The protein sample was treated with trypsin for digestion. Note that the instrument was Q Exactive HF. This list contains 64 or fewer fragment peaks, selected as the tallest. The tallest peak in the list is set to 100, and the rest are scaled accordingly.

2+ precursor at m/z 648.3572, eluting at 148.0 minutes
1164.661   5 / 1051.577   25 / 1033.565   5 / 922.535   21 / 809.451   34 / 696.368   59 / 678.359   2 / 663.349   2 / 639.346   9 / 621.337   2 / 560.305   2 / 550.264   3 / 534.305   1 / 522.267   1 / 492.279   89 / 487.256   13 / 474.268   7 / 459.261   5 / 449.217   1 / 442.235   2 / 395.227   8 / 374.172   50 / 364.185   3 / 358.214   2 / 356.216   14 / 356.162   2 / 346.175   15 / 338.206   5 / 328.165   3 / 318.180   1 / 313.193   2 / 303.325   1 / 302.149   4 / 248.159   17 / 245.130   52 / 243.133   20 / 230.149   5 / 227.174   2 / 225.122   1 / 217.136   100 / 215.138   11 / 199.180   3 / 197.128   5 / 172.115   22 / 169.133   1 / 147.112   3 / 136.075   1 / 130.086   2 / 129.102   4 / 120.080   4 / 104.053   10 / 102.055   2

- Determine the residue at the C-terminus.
  Lysine (K)

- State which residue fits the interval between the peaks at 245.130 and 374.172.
  Subtraction gives 129.042, which matches the residue mass of glutamate (E) (129.043).

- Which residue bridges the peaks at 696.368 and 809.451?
  Delta = 113.083; match: leucine or isoleucine (L/I) (residue mass 113.084).

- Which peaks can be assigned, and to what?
  147.112 is y1; 248.159 is y2; 395.227 is y3; 492.279 is y4; 639.346 is y5; 696.368 is y6; 809.451 is y7; 922.535 is y8; 1051.577 is y9; 1164.661 is y10; 245.130 is b2; 374.172 is b3; 487.256 is b4; 129.102 is y1-H2O; 130.086 is y1-NH3; 230.149 is y2-H2O; 474.268 is y4-H2O; 621.337 is y5-H2O; 678.359 is y6-H2O; 1033.565 is y9-H2O; 356.162 is b3-H2O; 217.136 is a2; 346.175 is a3; 459.261 is a4; 199.180 is LI-CO internal; 215.138 is LE-CO internal; 225.122 is LE-H2O internal; 227.174 is LI internal; 243.133 is LE internal; 302.149 is GFP internal; 318.180 is IGF internal; 338.206 is LEL-H2O internal; 356.216 is LEL internal; 449.217 is GFPF internal; 102.055 is immonium E; 104.053 is immonium M; 120.080 is immonium F

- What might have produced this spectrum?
  MLELIGFPFTK - near certain, 99%

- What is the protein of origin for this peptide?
  Large ribosomal subunit protein uL5 (rplE, B9L6M1, Nautilia profundicola), residues 169 to 179.